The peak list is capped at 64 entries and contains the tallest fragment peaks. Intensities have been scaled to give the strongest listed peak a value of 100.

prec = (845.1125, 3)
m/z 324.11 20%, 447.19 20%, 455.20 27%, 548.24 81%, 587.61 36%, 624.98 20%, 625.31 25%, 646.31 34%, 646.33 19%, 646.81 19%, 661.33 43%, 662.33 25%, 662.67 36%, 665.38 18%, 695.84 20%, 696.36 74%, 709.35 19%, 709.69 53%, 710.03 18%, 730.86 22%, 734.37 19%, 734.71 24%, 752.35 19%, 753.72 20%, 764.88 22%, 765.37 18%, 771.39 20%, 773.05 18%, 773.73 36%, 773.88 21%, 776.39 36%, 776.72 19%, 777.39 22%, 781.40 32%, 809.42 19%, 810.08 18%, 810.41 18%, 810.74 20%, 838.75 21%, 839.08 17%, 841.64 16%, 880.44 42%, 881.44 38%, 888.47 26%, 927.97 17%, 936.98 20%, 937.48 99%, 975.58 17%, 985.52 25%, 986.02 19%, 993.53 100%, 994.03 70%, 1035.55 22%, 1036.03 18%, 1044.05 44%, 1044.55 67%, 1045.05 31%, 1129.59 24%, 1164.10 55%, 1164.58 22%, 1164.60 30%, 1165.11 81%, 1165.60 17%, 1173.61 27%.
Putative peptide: SPLVNLSEHLSNPASVNILTGGGSVA
Reliability: high
Modifications: none | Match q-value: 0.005 | Neutral mass: 2532.316 Da
Fragment matches: 447.19 = y_6, 548.24 = y_7, 661.33 = y_8, 888.47 = y_10, 646.31 = b_12²⁺, 730.86 = b_14²⁺, 773.73 = b_15²⁺, 880.44 = b_17²⁺, 937.48 = b_18²⁺, 993.53 = b_19²⁺, 1044.55 = b_20²⁺, 1129.59 = b_23²⁺, 764.88 = b_15-H2O²⁺, 927.97 = b_18-H2O²⁺

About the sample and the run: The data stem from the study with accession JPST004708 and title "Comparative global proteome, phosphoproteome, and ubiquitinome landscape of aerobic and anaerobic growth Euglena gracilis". Organism: Euglena gracilis. Experimental condition: strain: NIES-48; material: cells; treatment: aerobic; medium: nitrogen-free modified Cramer-Myers medium pH 3.5; extract: K-epsilon-GG ubiquitin remnant peptide enrichment; method: timsTOF HT, 60 min gradient, DDA. Digestion protease: trypsin. Fragment m/z values are accurate only to about 0.5.